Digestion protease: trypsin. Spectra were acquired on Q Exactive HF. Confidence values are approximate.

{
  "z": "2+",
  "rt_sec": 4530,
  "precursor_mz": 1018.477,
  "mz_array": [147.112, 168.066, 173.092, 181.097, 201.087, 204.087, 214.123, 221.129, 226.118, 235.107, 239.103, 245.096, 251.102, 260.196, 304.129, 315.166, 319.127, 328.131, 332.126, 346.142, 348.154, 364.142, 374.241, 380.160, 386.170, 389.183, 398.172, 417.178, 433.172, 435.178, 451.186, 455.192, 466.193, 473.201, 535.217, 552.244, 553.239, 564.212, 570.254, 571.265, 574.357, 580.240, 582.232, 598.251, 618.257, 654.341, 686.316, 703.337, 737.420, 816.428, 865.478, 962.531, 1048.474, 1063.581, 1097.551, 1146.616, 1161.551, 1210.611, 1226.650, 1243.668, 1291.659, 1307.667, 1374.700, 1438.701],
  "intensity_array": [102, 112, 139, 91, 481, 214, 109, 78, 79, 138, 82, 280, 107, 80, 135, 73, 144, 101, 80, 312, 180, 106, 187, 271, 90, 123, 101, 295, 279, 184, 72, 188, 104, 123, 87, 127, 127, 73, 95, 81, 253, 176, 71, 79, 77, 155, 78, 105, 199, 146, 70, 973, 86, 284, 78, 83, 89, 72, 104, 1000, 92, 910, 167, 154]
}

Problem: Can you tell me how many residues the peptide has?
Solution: Residues: 18.

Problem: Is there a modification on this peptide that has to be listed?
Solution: Yes, the peptide has oxidation on M8.

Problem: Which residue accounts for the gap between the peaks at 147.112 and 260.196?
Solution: A gap of 113.084 fits leucine or isoleucine (L/I), residue mass 113.084.

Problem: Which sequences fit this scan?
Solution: AEFSYMPM[+15.9949]TPGAYSINIK
Chance of being right: 99%
Runners-up: n/a

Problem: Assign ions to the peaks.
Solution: y1 (147.112) | y2 (260.196) | y3 (374.241) | y5 (574.357) | y6 (737.420) | y8 (865.478) | y9 (962.531) | y10 (1063.581) | y11 (1210.611) | y12 (1307.667) | y12^2 (654.341) | y13 (1438.701) | b2 (201.087) | b3 (348.154) | b5 (598.251) | y11-CH4SO (1146.616) | y12-CH4SO (1243.668) | y13-CH4SO (1374.700) | b4-H2O (417.178) | b5-H2O (580.240) | a2 (173.092) | a5 (570.254) | int(PGA) (226.118) | int(FS) (235.107) | int(PM[+15.9949]) (245.096) | int(SY) (251.102) | int(SIN) (315.166) | int(PM[+15.9949]T-H2O) (328.131) | int(PM[+15.9949]T) (346.142) | int(FSY-H2O) (380.160) | int(PGAY) (389.183) | int(FSY) (398.172)

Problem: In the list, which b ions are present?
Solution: b2, b3 and b5.